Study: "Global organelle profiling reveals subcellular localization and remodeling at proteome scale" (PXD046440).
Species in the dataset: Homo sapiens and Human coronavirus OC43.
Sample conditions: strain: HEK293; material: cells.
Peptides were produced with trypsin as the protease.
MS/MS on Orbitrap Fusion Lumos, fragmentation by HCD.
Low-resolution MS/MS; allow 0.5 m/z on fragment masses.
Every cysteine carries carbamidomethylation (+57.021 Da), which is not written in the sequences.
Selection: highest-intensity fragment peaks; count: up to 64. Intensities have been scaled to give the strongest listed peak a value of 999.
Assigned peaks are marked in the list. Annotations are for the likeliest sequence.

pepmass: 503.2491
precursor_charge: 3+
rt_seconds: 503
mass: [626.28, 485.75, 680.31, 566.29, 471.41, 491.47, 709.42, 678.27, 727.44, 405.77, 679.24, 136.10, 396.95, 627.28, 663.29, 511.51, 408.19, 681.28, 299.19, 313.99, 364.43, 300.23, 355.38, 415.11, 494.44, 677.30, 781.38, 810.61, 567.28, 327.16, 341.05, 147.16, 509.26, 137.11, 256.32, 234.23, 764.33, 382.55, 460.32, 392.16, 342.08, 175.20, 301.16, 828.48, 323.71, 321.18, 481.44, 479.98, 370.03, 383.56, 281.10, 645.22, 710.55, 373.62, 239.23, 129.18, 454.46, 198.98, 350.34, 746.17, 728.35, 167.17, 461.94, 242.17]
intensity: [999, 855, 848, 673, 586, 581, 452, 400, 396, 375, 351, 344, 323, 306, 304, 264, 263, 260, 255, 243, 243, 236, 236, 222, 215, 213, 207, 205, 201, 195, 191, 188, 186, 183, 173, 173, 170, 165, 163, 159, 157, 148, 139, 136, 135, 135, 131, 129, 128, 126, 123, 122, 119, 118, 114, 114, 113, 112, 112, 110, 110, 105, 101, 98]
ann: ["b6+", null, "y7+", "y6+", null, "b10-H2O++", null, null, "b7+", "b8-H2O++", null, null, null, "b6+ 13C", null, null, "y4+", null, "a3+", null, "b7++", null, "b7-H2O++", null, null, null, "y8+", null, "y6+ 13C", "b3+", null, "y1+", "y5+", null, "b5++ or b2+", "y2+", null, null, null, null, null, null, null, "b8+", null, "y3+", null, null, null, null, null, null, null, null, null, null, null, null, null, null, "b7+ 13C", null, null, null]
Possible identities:
1. VRAPSDTTNGTSSSK (very strong)
Monoisotopic mass: 1506.7274 Da; Mass error: -1.3 ppm; Matched intensity: 43%; Bond coverage: 10 of 14; Observed mass: 1506.725 Da